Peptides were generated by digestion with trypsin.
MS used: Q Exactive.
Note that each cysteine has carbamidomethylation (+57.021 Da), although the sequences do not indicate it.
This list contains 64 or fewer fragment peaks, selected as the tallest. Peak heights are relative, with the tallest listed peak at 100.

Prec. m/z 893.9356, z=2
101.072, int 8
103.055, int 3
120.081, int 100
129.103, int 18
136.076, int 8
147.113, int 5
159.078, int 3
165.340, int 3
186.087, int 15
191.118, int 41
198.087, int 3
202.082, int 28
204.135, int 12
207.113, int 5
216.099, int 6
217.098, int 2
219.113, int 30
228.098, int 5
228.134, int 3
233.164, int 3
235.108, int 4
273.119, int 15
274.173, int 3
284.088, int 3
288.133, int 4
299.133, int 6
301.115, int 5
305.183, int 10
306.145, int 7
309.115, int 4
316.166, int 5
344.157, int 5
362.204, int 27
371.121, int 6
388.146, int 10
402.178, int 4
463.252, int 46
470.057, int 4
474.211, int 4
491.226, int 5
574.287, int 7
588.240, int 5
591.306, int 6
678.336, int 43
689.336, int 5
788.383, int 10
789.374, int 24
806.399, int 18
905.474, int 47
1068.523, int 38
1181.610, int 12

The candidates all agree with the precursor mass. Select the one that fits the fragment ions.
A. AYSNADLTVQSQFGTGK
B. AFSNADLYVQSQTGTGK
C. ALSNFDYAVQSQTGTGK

B (AFSNADLYVQSQTGTGK). A count of matched b and y ions gives 5 for A, 14 for B and 9 for C.

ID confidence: 0.99
Assignments: 101.07 (imm. Q), 120.08 (imm. F), 129.10 (y1-H2O), 136.08 (imm. Y), 147.11 (y1), 159.08 (int(TG)), 186.09 (int(NA)), 191.12 (a2), 198.09 (int(QS-H2O)), 202.08 (int(SN)), 204.14 (y2), 207.11 (int(FS-CO)), 216.10 (int(QS)), 217.10 (int(FS-H2O)), 219.11 (b2), 228.13 (int(VQ)), 235.11 (int(FS)), 273.12 (int(SNA)), 288.13 (b3-H2O), 301.12 (int(NAD)), 305.18 (y3), 306.15 (b3), 344.16 (int(QSQ)), 362.20 (y4), 388.15 (int(SNAD)), 402.18 (b4-H2O), 463.25 (y5), 491.23 (b5), 574.29 (y6-NH3), 588.24 (b6-H2O), 591.31 (y6), 678.34 (y7), 788.38 (y8-H2O), 789.37 (y8-NH3), 806.40 (y8), 905.47 (y9), 1068.52 (y10), 1181.61 (y11)